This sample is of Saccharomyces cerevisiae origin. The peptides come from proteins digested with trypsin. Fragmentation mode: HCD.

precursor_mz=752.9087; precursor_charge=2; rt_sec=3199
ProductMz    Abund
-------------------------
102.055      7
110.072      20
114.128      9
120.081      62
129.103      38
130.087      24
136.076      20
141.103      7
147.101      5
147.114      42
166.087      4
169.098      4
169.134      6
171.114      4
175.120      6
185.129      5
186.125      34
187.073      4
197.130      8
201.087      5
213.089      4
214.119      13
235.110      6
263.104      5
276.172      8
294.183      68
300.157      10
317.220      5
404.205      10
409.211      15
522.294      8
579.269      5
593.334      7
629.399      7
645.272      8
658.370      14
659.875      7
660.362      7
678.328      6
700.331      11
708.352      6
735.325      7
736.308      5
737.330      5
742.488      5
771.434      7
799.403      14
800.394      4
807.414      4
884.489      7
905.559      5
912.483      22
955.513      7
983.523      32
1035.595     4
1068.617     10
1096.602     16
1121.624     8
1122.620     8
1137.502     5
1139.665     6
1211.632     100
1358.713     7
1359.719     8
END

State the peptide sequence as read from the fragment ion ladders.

Charge 2+ and m/z 752.9087 put the neutral mass of the precursor at 1503.803 Da.

y series, read from the C-terminus, starting from water plus a proton (19.018):
y1 147.114: +128.096 = K
y2 294.183: +147.069 = F
y3 409.211: +115.028 = D
y4 522.294: +113.083 = L/I
y5 593.334: +71.040 = A
Spacing between the final y ion and MH+: 911.48 = unidentified residues

b fragments, read from the N-terminus, starting with one proton (1.007):
b? 187.073: +186.066 = perhaps W, or A + D, or E + G (order unknown)
b? 300.157: +113.084 = L/I
b? 700.331: +400.174 = unidentified residues
b? 799.403: +99.072 = V
b? 912.483: +113.080 = L/I
b? 983.523: +71.040 = A
b? 1096.602: +113.079 = L/I
b? 1211.632: +115.030 = D
b? 1358.713: +147.081 = F
From the last b ion to the whole peptide (MH+ - H2O): 128.09 = K

These steps get as far as [gap 186.066]L[gap 400.174]VLALDFK, leaving the gaps open. L stands for leucine or isoleucine, which have the same mass.

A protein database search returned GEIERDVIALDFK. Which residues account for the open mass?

186.066 Da is GE, whose residues add up to 186.064.
400.174 Da is ERD, whose residues add up to 400.171.
Calculated mass 1503.793 Da; observed 1503.803 Da.

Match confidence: 99%
Marked peaks: y1 at 147.114, y2 at 294.183, y3 at 409.211, y4 at 522.294, y5 at 593.334, y11 2+ at 659.875, b2 at 187.073, b3 at 300.157, b6 at 700.331, b7 at 799.403, b8 at 912.483, b9 at 983.523, b10 at 1096.602, b11 at 1211.632, b12 at 1358.713, y1-H2O at 129.103, y1-NH3 at 130.087, y2-H2O at 276.172, a8 at 884.489, a10 at 1068.617, int. IA at 185.129, int. DF-CO at 235.110, int. DF at 263.104, immonium E at 102.055, immonium F at 120.081, b12 isotope at 1359.719